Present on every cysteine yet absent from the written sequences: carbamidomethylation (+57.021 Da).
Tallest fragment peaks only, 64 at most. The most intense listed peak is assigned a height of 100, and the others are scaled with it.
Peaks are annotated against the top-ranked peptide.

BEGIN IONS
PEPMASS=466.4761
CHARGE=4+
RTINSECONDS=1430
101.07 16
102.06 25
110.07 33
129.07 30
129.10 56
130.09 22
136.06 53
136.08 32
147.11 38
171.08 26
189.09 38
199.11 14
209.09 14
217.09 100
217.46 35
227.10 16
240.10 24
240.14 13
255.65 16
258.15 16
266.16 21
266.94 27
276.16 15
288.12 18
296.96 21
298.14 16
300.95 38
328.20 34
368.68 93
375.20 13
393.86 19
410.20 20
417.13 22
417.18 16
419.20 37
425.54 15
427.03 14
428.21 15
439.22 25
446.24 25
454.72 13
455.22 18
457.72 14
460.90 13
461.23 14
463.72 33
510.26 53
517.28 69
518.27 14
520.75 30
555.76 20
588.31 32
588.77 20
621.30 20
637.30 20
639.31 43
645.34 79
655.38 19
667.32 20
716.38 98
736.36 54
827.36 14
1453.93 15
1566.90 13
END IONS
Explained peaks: 147.11 [y1 +K], 276.16 [y2 +E], 439.22 [y3 +Y], 510.26 [y4 +A], 639.31 [y5 +E], 736.36 [y6 +P], 368.68 [y6^2], 266.16 [b2 +HK], 667.32 [b6], 428.21 [b8^2 +TS], 463.72 [b9^2 +A], 520.75 [b10^2 +N], 129.10 [y1-18], 130.09 [y1-17], 258.15 [y2-18], 621.30 [y5-18], 419.20 [b8-18^2], 454.72 [b9-18^2], 555.76 [b11-17^2], 288.12 [internal-SAE], 298.14 [internal-PEA], 102.06 [immonium E], 110.07 [immonium H], 136.08 [immonium Y]
Best hit: HKNSAETSANSPEAYEK
Estimated confidence: confident
Modified residues: none
Elemental formula: C77H119N23O31
Error: +16.6 ppm
Share of listed intensity explained: 40%
Cleavages seen: 11 of 16
Order taken from the database: H1-K2, N3-E6, T7-S8

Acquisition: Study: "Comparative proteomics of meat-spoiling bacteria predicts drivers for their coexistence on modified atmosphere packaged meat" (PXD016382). Recorded for this sample: material: bacterial cells; medium: meat simulation medium; time: exponential growth phase. Protein cleavage by trypsin. For these measurements the instrument was Q Exactive HF-X and fragmentation was done by HCD.